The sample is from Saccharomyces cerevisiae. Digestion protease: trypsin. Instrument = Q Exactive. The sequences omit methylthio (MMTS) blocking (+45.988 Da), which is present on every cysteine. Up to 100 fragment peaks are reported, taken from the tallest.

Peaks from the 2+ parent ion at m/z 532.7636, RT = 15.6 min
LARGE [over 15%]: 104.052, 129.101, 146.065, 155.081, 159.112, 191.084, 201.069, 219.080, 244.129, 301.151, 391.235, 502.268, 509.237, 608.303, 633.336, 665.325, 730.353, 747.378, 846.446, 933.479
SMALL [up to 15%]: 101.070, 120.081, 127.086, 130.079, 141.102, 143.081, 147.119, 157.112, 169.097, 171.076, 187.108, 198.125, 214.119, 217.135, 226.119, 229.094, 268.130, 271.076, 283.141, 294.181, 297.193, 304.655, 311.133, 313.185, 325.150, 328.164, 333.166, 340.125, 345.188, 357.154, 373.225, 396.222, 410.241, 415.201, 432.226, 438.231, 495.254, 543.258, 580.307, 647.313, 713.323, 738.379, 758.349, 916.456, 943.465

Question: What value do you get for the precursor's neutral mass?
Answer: Computed: 1063.513 Da. Method: (m/z − 1.00728) × 2.

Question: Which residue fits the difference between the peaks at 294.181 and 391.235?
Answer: With a residue mass of 97.053, proline (P) matches the gap of 97.054.

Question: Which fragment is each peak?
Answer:
101.070	imm. Q
104.052	imm. M
120.081	imm. F
129.101	y1-H2O
159.112	int. SV-CO
169.097	int. SV-H2O
187.108	int. SV
191.084	a2
198.125	int. QP-CO
201.069	b2-H2O
214.119	int. VN
219.080	b2
226.119	int. QP
229.094	int. NN
283.141	int. SVN-H2O
294.181	y2
301.151	int. SVN
328.164	int. VNN
357.154	int. NNQ
373.225	y3-H2O
391.235	y3
502.268	y4-NH3
633.336	y5
730.353	y6-NH3
747.378	y6
846.446	y7
916.456	y8-NH3
933.479	y8

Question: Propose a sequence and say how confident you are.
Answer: MSVNNQPFK
Confidence in the match: 99%

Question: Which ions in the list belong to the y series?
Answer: y2, y3, y5, y6, y7 and y8.

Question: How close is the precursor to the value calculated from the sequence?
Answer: Computed m/z 532.7633, giving +0.5 ppm error.